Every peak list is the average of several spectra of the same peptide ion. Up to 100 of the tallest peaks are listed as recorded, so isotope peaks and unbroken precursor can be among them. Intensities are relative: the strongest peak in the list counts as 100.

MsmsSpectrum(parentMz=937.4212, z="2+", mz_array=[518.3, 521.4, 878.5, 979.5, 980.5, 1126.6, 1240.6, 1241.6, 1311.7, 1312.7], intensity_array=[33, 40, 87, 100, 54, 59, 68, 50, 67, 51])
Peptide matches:
* TAENFANFTGDQGYPGGK, probable, 90%
Mods: none | Formula: C82H116N22O29 | Calculated monoisotopic mass: 1872.8279 Da | Explained intensity: 95%
Peaks accounted for: 521.4 is y5, 878.5 is y9, 979.5 is y10, 1126.6 is y11, 1240.6 is y12, 1311.7 is y13, 980.5 is y10 isotope, 1241.6 is y12 isotope, 1312.7 is y13 isotope

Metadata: The analysed material came from Zea mays. The technique used to fragment the peptides was HCD. Fragment masses are of low resolution, good to about 0.5 m/z.